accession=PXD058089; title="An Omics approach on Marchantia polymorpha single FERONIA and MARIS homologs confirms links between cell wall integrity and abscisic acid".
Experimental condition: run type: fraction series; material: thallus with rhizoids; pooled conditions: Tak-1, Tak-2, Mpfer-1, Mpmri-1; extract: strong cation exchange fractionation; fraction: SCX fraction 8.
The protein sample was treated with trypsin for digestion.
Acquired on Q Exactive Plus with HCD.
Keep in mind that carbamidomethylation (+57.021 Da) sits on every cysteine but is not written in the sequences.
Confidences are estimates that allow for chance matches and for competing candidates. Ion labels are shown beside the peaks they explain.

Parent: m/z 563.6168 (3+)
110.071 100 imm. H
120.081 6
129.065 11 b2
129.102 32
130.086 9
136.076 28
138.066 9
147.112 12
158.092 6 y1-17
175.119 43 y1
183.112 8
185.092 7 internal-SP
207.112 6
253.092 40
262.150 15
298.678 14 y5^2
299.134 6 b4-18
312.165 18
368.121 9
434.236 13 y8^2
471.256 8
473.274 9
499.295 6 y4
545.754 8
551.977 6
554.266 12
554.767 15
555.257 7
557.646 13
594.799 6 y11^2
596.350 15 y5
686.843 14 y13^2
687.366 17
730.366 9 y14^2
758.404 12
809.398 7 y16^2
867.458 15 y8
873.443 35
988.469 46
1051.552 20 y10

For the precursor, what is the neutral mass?
By the relation M = (m/z − 1.00728) × 3, M is 1687.829 Da.

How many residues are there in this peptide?
17 amino acid residues.

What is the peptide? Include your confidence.
- AGTSPSHPSPSSPPQVR 99%